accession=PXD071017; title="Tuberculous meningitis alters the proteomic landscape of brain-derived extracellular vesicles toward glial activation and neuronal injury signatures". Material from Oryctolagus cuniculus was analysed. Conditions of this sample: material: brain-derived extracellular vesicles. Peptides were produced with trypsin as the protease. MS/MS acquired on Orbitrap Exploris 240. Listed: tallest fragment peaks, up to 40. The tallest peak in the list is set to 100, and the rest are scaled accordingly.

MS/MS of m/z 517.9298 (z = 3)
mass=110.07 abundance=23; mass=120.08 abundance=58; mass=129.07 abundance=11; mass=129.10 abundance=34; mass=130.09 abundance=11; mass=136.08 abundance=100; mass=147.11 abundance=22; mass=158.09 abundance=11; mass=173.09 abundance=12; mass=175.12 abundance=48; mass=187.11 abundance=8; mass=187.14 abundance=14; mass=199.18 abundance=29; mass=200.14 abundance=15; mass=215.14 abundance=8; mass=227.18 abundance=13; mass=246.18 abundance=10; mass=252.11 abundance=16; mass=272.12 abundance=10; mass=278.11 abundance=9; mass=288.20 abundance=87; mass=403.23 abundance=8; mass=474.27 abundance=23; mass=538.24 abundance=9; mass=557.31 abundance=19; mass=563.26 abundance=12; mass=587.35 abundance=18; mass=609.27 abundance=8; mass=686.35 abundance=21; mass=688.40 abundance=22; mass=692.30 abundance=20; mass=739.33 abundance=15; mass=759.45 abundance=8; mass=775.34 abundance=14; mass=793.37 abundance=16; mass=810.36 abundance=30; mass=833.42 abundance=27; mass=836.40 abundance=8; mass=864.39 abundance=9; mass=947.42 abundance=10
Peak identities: 175.12 y1+, 288.20 y2+, 403.23 y3+, 474.27 y4+, 587.35 y5+, 688.40 y6+, 563.26 b4+, 692.30 b5+, 864.39 b7+, 158.09 y1-NH3+, 775.34 b6-H2O+, 947.42 b8-H2O+, 836.40 a7+, 173.09 int. TA, 187.14 int. TL-CO, 215.14 int. TL, 136.08 immonium Y
Call: QRDYETATLADIR
Estimated confidence: 99%
Molecular formula: C65H106N20O24
Calculated monoisotopic mass: 1550.7689 Da
Cleavages seen: 8 of 12
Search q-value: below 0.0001
Protein match: Actinin alpha 4 (ACTN4, G1TUC8)
Protein positions: 207-219
Organism: Oryctolagus cuniculus
Neutral mass: 1550.768 Da
Order not fixed by the main ion series: Q1-Y4, T6-A7